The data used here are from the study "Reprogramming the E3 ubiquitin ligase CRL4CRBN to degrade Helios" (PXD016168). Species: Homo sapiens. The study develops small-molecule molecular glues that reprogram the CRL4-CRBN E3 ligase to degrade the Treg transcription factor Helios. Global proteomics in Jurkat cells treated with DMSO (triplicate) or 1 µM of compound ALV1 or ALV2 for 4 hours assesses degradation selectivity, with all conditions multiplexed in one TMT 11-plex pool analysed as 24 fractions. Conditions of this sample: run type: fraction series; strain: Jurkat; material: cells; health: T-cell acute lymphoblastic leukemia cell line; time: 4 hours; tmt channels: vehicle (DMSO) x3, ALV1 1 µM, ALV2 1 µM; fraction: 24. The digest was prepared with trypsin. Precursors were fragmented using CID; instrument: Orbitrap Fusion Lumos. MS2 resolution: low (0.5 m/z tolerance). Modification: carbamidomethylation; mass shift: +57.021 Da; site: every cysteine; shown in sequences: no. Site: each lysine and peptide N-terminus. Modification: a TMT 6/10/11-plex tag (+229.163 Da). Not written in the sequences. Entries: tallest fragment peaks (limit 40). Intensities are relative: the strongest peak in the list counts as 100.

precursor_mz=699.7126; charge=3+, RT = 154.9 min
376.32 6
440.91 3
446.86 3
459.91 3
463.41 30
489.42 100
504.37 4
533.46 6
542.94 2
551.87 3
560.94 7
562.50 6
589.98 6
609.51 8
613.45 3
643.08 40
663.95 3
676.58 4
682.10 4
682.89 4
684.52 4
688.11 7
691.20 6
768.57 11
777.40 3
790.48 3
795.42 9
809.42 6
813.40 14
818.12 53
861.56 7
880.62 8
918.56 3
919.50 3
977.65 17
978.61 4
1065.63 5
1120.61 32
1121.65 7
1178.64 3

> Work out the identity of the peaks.
y1 (376.32), y2 (463.41), b7(2+) (533.46), y3 (562.50), b8(2+) (589.98), y4 (676.58), b11(2+) (768.57), y5 (790.48), y12(2+) (813.40), b12(2+) (818.12), b6 (918.56), b7 (1065.63), b8 (1178.64)

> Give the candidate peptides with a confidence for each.
1) ELEM[Oxidation]IGFIENNVSK: almost certain, 99%

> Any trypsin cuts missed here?
Missed cleavages: none.

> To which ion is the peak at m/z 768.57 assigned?
m/z 768.57, ion b11(2+), the first 11 residues (ELEMIGFIENN), charge 2+.